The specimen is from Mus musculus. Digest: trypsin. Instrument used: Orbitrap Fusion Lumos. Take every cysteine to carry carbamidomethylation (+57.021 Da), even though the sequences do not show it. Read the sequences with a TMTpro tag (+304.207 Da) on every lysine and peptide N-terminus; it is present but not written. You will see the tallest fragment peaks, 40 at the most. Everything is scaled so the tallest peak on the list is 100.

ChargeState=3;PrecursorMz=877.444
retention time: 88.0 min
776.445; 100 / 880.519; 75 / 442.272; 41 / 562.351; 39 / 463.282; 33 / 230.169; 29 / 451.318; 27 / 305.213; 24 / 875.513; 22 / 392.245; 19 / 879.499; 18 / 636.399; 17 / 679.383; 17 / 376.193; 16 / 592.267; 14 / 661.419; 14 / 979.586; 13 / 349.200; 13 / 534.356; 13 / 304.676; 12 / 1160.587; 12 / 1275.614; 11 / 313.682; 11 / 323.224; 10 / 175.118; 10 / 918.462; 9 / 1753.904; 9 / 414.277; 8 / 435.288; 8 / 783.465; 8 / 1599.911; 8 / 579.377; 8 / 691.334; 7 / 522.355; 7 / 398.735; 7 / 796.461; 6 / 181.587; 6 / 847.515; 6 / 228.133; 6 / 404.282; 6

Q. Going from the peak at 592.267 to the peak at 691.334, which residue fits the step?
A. With a residue mass of 99.068, valine (V) matches the gap of 99.067.

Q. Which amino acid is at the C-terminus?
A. Arginine, symbol R.

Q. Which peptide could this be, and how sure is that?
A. {"HPSAVTACNLDLENLVTDSNR": "very high"}

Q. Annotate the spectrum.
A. 175.118 (y1); 304.676 (b3-H2O++); 305.213 (cleaved tag); 313.682 (b3++); 349.200 (b4++); 376.193 (y3); 398.735 (b5++); 414.277 (a1); 442.272 (b1); 592.267 (y5); 679.383 (b4-H2O); 691.334 (y6); 796.461 (b5); 879.499 (b6-H2O); 918.462 (y8); 1160.587 (y10); 1275.614 (y11)

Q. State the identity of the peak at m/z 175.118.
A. The ion y1 gives the peak at m/z 175.118; it corresponds to the last residue (R), charge 1+.